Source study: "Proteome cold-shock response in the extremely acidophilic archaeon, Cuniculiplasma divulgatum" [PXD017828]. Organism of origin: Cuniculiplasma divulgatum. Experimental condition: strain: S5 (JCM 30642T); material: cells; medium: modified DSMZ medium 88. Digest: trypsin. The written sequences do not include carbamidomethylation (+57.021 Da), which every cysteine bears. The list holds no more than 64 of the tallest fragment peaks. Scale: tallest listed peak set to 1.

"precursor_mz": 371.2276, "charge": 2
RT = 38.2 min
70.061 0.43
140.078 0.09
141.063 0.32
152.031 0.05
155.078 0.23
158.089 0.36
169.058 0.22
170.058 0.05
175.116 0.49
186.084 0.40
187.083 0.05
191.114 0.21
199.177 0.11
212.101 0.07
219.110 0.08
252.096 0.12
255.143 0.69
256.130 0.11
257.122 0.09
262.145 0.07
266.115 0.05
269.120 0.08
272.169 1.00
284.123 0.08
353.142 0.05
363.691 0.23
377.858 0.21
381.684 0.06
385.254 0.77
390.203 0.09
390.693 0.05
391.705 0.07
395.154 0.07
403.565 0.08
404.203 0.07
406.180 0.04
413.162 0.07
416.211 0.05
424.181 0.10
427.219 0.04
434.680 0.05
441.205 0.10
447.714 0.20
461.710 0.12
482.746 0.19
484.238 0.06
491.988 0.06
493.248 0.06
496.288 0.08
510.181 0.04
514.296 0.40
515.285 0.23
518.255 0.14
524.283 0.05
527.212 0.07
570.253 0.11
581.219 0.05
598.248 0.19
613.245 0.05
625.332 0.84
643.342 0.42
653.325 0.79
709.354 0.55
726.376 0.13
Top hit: LIVGDPK
Assignment confidence: 90%
Mods: none
Calculated mass: 740.4432 Da
Bond coverage: 2 of 6
Neutral mass: 740.441 Da
Residues whose order the peaks leave open: G4-K7
Assignments: y4 416.211, y5 515.285, a2 199.177